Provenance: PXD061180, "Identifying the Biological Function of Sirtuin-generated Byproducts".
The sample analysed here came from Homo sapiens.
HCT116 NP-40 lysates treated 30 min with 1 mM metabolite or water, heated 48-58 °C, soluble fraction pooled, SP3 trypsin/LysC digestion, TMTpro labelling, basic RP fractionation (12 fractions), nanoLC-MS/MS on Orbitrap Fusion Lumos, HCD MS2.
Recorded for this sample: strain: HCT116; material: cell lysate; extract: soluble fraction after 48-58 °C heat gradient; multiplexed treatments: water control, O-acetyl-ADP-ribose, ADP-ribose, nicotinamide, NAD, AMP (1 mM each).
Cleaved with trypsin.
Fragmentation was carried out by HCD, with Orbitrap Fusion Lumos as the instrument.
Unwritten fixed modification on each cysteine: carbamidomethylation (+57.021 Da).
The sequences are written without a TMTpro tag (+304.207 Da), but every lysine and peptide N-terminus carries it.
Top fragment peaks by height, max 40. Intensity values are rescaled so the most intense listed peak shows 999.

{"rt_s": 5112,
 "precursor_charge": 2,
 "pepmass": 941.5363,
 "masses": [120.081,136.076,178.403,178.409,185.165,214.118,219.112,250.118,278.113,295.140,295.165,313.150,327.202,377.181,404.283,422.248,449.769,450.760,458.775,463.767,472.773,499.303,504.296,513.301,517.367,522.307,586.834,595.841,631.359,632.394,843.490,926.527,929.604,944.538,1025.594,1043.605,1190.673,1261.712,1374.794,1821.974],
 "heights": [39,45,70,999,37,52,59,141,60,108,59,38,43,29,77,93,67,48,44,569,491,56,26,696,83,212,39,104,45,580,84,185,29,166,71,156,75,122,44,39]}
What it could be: {"VLDPNTVFALVNYI": 0.99}
Mods: only the fixed ones
Molecular formula: C83[13C]7H141N17[15N]2O24
Monoisotopic mass: 1881.0572 Da
Precursor error: +0.4 ppm
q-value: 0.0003
Protein: Alpha-1-antiproteinase (SERPINA1, P34955)
Position in protein: 197-210
Organism: Bos taurus
Peptide ends: one end was not made by the enzyme
Peak labels: y(2) at 295.165, b(1) at 404.283, b(2) at 517.367, b(3) at 632.394, b(5) at 843.490, b(6) at 944.538, b(7) at 1043.605, b(8) at 1190.673, b(9) at 1261.712, b(10) at 1374.794, b(6)-18 at 926.527, b(7)-18 at 1025.594, int. PNT-18 at 295.140, int. PNT at 313.150, int. LVN at 327.202, int. VNY at 377.181, F immonium at 120.081, Y immonium at 136.076